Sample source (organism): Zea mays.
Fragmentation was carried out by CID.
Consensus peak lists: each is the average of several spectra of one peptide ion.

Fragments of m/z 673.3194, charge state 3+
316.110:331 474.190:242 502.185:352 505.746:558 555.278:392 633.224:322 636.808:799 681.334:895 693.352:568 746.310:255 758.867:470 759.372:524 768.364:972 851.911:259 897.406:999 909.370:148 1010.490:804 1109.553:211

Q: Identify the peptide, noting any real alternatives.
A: ADEWMLYVIESPSAHGGR [high]

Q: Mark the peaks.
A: 316.110 = b3+ | 474.190 = a4+ | 502.185 = b4+ | 505.746 = y10++ | 555.278 = y11++ | 633.224 = b5+ | 636.808 = y12++ | 681.334 = y7+ | 693.352 = y13++ | 746.310 = b6+ | 758.867 = y14++ | 759.372 = y14++ iso1 | 768.364 = y8+ | 851.911 = y15++ | 897.406 = y9+ | 909.370 = b7+ | 1010.490 = y10+ | 1109.553 = y11+